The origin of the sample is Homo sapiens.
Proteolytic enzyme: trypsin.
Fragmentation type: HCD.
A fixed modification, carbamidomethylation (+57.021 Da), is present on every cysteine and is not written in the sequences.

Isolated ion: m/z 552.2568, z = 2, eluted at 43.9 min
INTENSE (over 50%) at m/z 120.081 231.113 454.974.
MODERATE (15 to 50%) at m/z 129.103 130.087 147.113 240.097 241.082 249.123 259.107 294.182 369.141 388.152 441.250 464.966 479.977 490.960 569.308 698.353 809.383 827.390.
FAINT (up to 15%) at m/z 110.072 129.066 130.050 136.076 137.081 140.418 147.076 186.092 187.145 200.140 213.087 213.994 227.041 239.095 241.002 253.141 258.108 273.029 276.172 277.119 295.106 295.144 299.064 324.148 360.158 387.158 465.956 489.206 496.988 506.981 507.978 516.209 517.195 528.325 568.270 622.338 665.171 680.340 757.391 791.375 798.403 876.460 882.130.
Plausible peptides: {"EFEEQFFK": "almost certain, 99%"}
PTMs: none
Chemical formula: C53H70N10O16
Explained intensity: 51%
Bond coverage: 6 of 7
Organism: Homo sapiens
Residues whose order the peaks leave open: E1-F2
What each peak is: {"y(1)": 147.113, "y(2)": 294.182, "y(3)": 441.250, "y(4)": 569.308, "y(5)": 698.353, "y(6)": 827.390, "b(2)": 277.119, "y(1)-18": 129.103, "y(1)-17": 130.087, "y(2)-18": 276.172, "y(5)-18": 680.340, "y(6)-18": 809.383, "b(2)-18": 259.107, "b(3)-18": 388.152, "b(4)-18": 517.195, "a(2)": 249.123, "int EQ-18": 240.097, "int EQ": 258.108, "int FF": 295.144, "immonium F": 120.081}